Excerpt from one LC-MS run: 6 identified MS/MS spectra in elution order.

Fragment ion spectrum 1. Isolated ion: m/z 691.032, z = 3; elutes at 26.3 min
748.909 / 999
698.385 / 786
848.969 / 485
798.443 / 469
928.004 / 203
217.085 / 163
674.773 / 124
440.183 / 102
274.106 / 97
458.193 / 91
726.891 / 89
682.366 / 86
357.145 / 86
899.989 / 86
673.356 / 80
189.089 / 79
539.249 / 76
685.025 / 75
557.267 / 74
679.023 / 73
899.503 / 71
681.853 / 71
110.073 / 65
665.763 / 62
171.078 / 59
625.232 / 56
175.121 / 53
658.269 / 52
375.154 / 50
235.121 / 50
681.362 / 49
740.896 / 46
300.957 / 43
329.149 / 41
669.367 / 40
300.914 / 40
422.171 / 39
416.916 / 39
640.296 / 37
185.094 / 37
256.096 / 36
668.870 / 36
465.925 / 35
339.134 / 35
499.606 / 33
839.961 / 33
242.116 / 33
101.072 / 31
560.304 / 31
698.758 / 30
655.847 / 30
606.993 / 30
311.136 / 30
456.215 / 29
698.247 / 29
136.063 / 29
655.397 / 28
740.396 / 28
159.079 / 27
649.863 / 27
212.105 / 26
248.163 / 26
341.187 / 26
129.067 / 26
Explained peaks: y1+ = 175.121; y6+ = 655.397; y12++ = 649.863; y13++ = 698.385; y14++ = 748.909; y15++ = 798.443; y16++ = 848.969; y18++ = 928.004; b2+ = 217.085; b3+ = 274.106; b4+ = 375.154; y14-NH3++ = 740.396; y16-H2O++ = 839.961; b3-H2O+ = 256.096; b4-H2O+ = 357.145; b5-H2O+ = 458.193; b6-H2O+ = 557.267; a2+ = 189.089; parent-H2O+++ = 685.025; internal GT = 159.079; internal PS = 185.094; internal PN = 212.105; y14-NH3++ M+1 = 740.896
Ranking: {"TDGTTVTPNNTASRPSKPAR": "90%"}

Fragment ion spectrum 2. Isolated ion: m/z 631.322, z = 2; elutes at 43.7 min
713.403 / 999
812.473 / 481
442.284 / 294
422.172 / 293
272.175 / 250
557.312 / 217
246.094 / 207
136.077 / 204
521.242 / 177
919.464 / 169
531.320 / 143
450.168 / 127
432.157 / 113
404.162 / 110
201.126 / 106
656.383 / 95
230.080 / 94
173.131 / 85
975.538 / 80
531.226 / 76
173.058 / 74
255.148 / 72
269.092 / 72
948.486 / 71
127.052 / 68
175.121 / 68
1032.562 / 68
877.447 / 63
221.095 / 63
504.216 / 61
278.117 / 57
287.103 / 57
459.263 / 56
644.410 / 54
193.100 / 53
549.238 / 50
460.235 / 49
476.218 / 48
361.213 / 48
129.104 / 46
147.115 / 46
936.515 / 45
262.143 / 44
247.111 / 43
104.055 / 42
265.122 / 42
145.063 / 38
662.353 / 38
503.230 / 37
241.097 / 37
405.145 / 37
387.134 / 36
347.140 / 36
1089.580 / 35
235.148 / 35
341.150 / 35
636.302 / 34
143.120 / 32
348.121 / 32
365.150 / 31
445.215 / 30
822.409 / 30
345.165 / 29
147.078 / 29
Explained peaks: y1+ = 175.121; y2+ = 272.175; y4+ = 442.284; y5+ = 557.312; y6+ = 656.383; y7+ = 713.403; y8+ = 812.473; y9+ = 975.538; y10+ = 1032.562; y11+ = 1089.580; b2+ = 173.058; b3+ = 230.080; b4+ = 287.103; b5+ = 450.168; b6+ = 549.238; y2-NH3+ = 255.148; b4-H2O+ = 269.092; b5-H2O+ = 432.157; b6-H2O+ = 531.226; a2+ = 145.063; a5+ = 422.172; a6+ = 521.242; internal GY-CO = 193.100; internal GY = 221.095; internal GGY = 278.117; immonium Y = 136.077
Ranking: {"GN(deam)GGYVGVDGIPR": "98%"}

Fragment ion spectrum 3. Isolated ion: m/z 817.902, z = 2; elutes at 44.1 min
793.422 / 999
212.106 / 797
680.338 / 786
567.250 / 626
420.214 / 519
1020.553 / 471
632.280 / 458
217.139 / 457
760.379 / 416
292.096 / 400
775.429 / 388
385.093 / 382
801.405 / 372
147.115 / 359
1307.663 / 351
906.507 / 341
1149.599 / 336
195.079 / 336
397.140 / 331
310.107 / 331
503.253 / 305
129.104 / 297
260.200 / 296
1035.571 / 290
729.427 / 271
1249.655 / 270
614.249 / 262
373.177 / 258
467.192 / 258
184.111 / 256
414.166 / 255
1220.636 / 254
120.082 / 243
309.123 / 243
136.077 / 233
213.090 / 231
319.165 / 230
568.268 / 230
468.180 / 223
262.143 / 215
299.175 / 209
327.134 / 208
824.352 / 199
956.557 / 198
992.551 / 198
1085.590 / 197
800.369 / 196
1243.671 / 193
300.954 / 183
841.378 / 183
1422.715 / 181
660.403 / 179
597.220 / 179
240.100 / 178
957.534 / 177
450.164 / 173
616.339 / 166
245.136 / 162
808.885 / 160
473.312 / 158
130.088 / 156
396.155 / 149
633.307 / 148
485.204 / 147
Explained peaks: y1+ = 147.115; y2+ = 262.143; y3+ = 319.165; y4+ = 420.214; y5+ = 567.250; y6+ = 680.338; y7+ = 793.422; y8+ = 906.507; y9+ = 1020.553; y10+ = 1149.599; y11+ = 1220.636; y12+ = 1307.663; y14++ = 760.379; b2+ = 212.106; b3+ = 327.134; b4+ = 414.166; b5+ = 485.204; b6+ = 614.249; b8+ = 841.378; y1-H2O+ = 129.104; y1-NH3+ = 130.088; y5-CH4SO+ = 503.253; y6-CH4SO+ = 616.339; y7-CH4SO+ = 729.427; y9-CH4SO+ = 956.557; y10-CH4SO+ = 1085.590; y12-CH4SO+ = 1243.671; b2-NH3+ = 195.079; b3-H2O+ = 309.123; b3-NH3+ = 310.107; b4-H2O+ = 396.155; b4-NH3+ = 397.140; b5-H2O+ = 467.192; b5-NH3+ = 468.180; b6-NH3+ = 597.220; b8-NH3+ = 824.352; a2+ = 184.111; parent-NH3++ = 808.885; internal PD = 213.090
Ranking: {"NPDSAENIIIM(ox)TGDK via the M+1 peak": "99%"}

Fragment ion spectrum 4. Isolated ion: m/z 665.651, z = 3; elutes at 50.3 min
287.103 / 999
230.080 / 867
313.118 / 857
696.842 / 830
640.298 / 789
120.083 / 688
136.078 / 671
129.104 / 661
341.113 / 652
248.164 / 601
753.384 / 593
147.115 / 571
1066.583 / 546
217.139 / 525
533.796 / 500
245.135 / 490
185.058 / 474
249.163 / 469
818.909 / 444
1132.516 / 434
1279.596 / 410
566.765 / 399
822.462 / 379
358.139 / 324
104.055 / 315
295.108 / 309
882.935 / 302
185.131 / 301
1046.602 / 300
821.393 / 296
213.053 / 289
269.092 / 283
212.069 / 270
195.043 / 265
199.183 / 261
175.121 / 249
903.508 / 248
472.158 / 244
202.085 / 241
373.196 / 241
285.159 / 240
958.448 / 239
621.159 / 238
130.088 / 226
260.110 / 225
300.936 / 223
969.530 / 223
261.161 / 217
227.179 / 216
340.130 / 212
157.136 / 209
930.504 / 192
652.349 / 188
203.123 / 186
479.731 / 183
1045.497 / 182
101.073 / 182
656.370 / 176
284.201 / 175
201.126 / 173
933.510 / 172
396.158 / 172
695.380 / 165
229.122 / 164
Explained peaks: y1+ = 147.115; y2+ = 248.164; y7+ = 821.393; y8+ = 958.448; y8++ = 479.731; y9+ = 1045.497; y10+ = 1132.516; y10++ = 566.765; y11+ = 1279.596; y11++ = 640.298; y12++ = 696.842; y13++ = 753.384; y14++ = 818.909; y16++ = 882.935; b2+ = 230.080; b3+ = 287.103; b4+ = 358.139; y1-H2O+ = 129.104; y1-NH3+ = 130.088; b2-H2O+ = 212.069; b2-NH3+ = 213.053; b3-H2O+ = 269.092; b4-H2O+ = 340.130; b4-NH3+ = 341.113; b5-NH3+ = 472.158; a2+ = 202.085; internal II-CO = 199.183; internal VT = 201.126; internal MI-CO = 217.139; internal II = 227.179; internal MI = 245.135; internal GAM = 260.110; internal IF = 261.161; internal GAMI = 373.196; immonium M = 104.055; immonium F = 120.083
Ranking: {"DNGAMIIFSSHDMNNVTK via the M+1 peak": "99%"}

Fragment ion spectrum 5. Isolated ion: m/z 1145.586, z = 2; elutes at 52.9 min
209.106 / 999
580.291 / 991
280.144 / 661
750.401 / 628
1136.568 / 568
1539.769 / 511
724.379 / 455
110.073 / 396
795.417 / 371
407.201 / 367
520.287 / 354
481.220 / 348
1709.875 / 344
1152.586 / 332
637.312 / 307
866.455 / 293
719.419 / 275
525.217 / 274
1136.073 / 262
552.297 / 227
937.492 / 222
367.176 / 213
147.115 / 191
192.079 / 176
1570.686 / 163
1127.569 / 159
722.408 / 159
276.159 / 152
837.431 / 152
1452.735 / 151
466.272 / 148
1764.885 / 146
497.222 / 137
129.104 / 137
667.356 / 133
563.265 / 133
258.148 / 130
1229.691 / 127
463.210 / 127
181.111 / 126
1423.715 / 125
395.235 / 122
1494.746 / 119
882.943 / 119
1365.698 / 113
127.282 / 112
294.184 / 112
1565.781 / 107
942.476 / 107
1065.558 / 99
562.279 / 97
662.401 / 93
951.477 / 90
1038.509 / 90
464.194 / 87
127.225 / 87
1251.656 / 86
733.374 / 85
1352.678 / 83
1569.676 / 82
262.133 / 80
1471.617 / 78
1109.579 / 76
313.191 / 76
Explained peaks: y1+ = 147.115; y2+ = 276.159; y3+ = 407.201; y4+ = 520.287; y5+ = 667.356; y6+ = 724.379; y7+ = 795.417; y8+ = 866.455; y9+ = 937.492; y10+ = 1065.558; y11+ = 1152.586; y12+ = 1251.656; y13+ = 1365.698; y14+ = 1452.735; y15+ = 1539.769; y17+ = 1709.875; b2+ = 209.106; b3+ = 280.144; b4+ = 367.176; b5+ = 481.220; b6+ = 580.291; b7+ = 637.312; b8+ = 750.401; b9+ = 837.431; b11+ = 1038.509; b14+ = 1352.678; b15+ = 1423.715; b16+ = 1494.746; b17+ = 1565.781; y1-H2O+ = 129.104; y2-H2O+ = 258.148; b3-H2O+ = 262.133; b5-H2O+ = 463.210; b5-NH3+ = 464.194; b6-H2O+ = 562.279; b6-NH3+ = 563.265; b8-NH3+ = 733.374; a2+ = 181.111; a6+ = 552.297; a8+ = 722.408; parent-H2O++ = 1136.073; parent-NH3++ = 1136.568; immonium H = 110.073
Ranking: {"AHASNVGISSNVSQAAAGFLMEK via the M+1 peak": "99%"}

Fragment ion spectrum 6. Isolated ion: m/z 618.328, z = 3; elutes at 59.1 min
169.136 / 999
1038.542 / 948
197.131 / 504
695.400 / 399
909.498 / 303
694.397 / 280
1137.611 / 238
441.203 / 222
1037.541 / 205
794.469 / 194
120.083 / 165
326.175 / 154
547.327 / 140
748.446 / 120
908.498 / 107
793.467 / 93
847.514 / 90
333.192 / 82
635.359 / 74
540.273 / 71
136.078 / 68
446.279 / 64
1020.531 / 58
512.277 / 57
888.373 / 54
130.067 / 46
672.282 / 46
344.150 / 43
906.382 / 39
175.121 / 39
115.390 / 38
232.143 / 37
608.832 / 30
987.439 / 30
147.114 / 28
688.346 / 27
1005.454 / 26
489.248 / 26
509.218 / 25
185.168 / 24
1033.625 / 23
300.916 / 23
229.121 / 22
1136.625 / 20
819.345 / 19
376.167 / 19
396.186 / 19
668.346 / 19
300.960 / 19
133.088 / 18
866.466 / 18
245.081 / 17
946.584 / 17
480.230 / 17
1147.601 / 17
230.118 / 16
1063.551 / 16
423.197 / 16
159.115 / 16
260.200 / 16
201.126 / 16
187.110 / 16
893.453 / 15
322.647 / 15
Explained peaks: y1+ = 147.114; y2+ = 260.200; y5+ = 635.359; y6+ = 748.446; y7+ = 847.514; y8+ = 946.584; y9+ = 1033.625; b5+ = 509.218; b6+ = 672.282; b7+ = 819.345; b8+ = 906.382; b9+ = 1005.454; b8-H2O+ = 888.373; b9-H2O+ = 987.439; immonium F = 120.083; immonium Y = 136.078
Ranking: {"AGHDQYFSVVLNNFIK via the M+1 peak": "90%"}

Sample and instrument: Sample details: material: bacterial cells; medium: meat simulation medium; time: exponential growth phase. The proteins underwent trypsin digestion. MS2 spectra: HCD, acquired on Q Exactive HF-X.